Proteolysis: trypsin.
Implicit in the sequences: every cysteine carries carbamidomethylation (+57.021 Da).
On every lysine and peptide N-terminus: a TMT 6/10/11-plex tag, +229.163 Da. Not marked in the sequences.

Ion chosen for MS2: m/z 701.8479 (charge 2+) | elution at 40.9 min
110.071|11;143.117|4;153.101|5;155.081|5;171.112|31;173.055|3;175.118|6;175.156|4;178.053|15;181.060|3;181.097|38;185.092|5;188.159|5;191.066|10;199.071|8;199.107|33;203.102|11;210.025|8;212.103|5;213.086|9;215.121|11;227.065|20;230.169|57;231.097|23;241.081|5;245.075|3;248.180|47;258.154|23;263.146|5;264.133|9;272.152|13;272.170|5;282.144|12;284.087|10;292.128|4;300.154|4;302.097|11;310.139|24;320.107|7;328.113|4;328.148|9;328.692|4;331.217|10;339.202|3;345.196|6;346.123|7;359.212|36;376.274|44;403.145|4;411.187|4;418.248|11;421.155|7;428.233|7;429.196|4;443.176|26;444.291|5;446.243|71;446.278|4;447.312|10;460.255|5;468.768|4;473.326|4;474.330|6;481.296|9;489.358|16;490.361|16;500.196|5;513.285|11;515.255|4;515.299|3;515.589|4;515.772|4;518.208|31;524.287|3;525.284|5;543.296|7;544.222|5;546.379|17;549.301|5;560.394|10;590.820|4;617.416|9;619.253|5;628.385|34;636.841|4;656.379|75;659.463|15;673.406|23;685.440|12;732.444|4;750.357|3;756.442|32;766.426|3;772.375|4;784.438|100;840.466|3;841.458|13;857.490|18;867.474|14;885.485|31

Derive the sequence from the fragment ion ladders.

The precursor is at m/z 701.8479, its charge is 2+, and its neutral mass is 1401.681 Da.

y series, read from the C-terminus, beginning at water plus a proton (19.018):
y2 191.066: +172.048 = tentatively D + G, order unknown
y3 320.107: +129.041 = E
y4 421.155: +101.048 = T
y5 518.208: +97.053 = P
y6 619.253: +101.045 = T
Gap between the last y ion and the whole peptide (MH+): 783.44 = an unresolved gap

Reading from the N-terminal end, the b series starts at a proton (1.007):
b1 359.212: +358.205 = E with the terminal +229.16
b2 446.243: +87.031 = S
b3 543.296: +97.053 = P
b4 656.379: +113.083 = L/I
b5 784.438: +128.059 = Q
b6 885.485: +101.047 = T

So far the sequence reads ESPLQTPTE[172.048 Da], with masses in place of the unread parts. L = Leu or Ile.

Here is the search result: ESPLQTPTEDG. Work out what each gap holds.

The gap of 172.048 is DG, calculated 172.048.
The whole peptide comes to 1401.683 Da, against 1401.681 measured.

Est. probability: 99%
Marked peaks:
173.055	y2-H2O
191.066	y2
230.169	intact tag
282.144	TPT-H2O internal
300.154	TPT internal
302.097	y3-H2O
310.139	PTE-H2O internal
320.107	y3
328.113	TED-H2O internal
328.148	PTE internal
331.217	a1
339.202	PLQ internal
346.123	TED internal
359.212	b1
403.145	y4-H2O
418.248	a2
421.155	y4
428.233	b2-H2O
429.196	TPTE internal
443.176	PTED internal
446.243	b2
500.196	y5-H2O
515.299	a3
518.208	y5
525.284	b3-H2O
543.296	b3
619.253	y6
628.385	a4
656.379	b4
756.442	a5
766.426	b5-H2O
784.438	b5
857.490	a6
867.474	b6-H2O
885.485	b6